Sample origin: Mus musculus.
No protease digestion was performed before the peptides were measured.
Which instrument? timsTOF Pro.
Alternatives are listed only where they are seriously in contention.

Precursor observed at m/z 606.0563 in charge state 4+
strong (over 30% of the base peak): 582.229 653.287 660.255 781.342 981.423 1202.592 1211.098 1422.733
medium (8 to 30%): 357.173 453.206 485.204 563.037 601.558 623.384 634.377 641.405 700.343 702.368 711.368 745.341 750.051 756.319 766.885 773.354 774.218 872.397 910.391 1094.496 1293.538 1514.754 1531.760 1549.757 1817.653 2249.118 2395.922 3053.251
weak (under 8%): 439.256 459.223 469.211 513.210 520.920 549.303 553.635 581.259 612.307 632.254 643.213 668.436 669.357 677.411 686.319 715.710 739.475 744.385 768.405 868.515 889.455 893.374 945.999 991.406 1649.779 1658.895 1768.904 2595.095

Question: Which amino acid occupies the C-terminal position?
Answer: Aspartate, i.e. D.

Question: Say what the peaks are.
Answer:
| m/z | ion |
|---|---|
| 453.206 | y3 +RYD |
| 653.287 | y5 +AE |
| 781.342 | y6 +Q |
| 910.391 | y7 +E |
| 981.423 | y8 +A |
| 1094.496 | y9 +L |
| 711.368 | y12++ +KAK |
| 1549.757 | y13 +Q |
| 945.999 | y16++ +ELV |
| 750.051 | y19+++ +DKN |
| 660.255 | b5 |
| 773.354 | b6 +L |
| 872.397 | b7 +V |
| 1768.904 | b15 |
| 893.374 | y7-NH3 |
| 702.368 | y12-H2O++ |
| 1531.760 | y13-H2O |
| 766.885 | y13-NH3++ |
| 513.210 | b4-H2O |
| 756.319 | b6-NH3 |
| 601.558 | precursor-H2O++++ |
| 1211.098 | precursor++ |
| 357.173 | internal NEL |

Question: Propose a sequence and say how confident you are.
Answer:
1. [Acetyl]-MDKNELVQKAKLAEQAERYD [firm]

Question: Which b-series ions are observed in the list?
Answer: b5, b6, b7 and b15.

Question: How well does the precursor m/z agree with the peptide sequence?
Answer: The error is -1.8 ppm, given a calculated m/z of 606.0574.

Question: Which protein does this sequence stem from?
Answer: 14-3-3 protein zeta/delta (Ywhaz, P63101), residues 1 to 20; the same sequence is also encoded elsewhere (other genes: 1).

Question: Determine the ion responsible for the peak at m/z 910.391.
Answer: The ion y7 accounts for m/z 910.391: the last 7 residues (EQAERYD), charge 1+.